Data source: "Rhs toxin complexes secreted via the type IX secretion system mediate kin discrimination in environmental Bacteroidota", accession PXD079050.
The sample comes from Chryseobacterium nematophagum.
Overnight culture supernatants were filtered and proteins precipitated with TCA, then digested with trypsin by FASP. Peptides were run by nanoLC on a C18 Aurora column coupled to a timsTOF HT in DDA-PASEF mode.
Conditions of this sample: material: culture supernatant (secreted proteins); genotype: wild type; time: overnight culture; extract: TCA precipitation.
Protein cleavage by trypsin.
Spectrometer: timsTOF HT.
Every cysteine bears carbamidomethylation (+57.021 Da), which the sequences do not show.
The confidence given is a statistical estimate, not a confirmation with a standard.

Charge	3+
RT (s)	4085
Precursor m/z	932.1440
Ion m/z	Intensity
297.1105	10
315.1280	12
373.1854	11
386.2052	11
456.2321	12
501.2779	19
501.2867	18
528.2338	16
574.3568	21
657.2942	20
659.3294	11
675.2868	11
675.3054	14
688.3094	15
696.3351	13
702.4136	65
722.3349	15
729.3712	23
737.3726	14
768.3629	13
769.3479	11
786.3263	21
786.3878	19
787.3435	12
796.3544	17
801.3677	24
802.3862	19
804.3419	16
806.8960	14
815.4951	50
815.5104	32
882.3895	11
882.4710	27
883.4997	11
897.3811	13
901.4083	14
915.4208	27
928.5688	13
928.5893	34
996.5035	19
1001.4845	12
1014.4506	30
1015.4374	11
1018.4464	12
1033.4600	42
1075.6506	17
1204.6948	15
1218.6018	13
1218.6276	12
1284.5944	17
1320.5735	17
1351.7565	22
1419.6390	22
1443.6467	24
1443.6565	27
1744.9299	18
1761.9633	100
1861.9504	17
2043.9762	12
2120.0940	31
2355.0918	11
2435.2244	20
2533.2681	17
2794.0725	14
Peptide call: ENAVNFEQTPGQQFEFLIQNSLLK (almost certain)
PTMs: none; Molecular formula: C126H192N32O40; Theoretical neutral mass: 2793.3974 Da; Precursor error: +4.6 ppm; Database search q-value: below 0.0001; Protein match: Right-handed parallel beta-helix repeat-containing protein (D1632_18045, A0A3M7L648); Precursor neutral mass: 2793.410 Da
Fragment ions: b3 at 315.13, b5 at 528.23, y5 at 574.36, b6-H2O at 657.29, b6 at 675.31, y6 at 702.41, b7-H2O at 786.33, b7 at 804.34, y7 at 815.50, y8 at 928.59, b9-H2O at 1015.44, b9 at 1033.46, y9 at 1075.65, y10 at 1204.69, y11 at 1351.76, b13 at 1443.65, y15-NH3 at 1744.93, y15 at 1761.96, y18 at 2120.09, y22-H2O at 2533.27